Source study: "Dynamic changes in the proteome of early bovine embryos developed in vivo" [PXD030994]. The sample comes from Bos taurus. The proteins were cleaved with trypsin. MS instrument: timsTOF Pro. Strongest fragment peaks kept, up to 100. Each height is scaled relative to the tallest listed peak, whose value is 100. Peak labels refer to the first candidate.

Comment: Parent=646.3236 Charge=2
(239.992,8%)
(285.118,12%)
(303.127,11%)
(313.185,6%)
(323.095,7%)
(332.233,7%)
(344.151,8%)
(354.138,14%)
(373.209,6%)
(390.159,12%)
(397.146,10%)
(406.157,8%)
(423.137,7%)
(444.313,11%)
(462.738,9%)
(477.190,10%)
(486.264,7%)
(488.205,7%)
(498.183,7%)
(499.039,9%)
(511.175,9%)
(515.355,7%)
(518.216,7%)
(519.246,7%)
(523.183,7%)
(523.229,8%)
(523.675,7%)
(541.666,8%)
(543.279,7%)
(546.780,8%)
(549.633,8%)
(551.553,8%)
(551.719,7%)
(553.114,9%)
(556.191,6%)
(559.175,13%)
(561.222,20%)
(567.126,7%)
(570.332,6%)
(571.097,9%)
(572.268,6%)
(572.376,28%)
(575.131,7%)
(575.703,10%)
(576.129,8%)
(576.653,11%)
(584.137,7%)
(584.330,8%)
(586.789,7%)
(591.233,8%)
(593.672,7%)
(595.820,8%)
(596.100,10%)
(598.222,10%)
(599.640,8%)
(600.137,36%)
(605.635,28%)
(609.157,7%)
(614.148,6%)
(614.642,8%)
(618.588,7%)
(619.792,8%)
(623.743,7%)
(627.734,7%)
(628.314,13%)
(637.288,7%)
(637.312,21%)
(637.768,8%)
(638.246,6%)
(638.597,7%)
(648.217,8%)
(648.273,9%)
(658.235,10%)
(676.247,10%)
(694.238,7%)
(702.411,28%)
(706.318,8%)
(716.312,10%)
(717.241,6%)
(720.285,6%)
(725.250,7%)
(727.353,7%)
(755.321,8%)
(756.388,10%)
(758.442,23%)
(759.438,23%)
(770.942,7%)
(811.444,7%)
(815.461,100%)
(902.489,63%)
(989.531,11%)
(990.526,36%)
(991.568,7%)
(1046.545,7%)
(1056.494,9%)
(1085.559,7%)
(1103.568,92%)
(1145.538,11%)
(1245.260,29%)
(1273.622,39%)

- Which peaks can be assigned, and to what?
  444.31 -> y4, 515.36 -> y5 +A, 572.38 -> y6 +G, 758.44 -> y8 +GE, 815.46 -> y9 +G, 902.49 -> y10 +S, 989.53 -> y11 +S, 1046.55 -> y12 +G, 1103.57 -> y13 +G, 303.13 -> b4, 390.16 -> b5 +S, 477.19 -> b6 +S, 591.23 -> b8 +GG, 720.29 -> b9 +E, 1145.54 -> b14, 486.26 -> y11-H2O(2+), 1085.56 -> y13-H2O, 543.28 -> y13-H2O(2+), 586.79 -> y14-H2O(2+), 285.12 -> b4-H2O, 1056.49 -> b13-H2O, 637.31 -> p-H2O(2+)

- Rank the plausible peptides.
  TSGGSSGGEGALLAK
Estimated confidence: 99%
Also possible: n/a

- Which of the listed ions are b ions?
  b4, b5, b6, b8, b9 and b14.

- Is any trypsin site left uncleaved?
  The peptide contains none.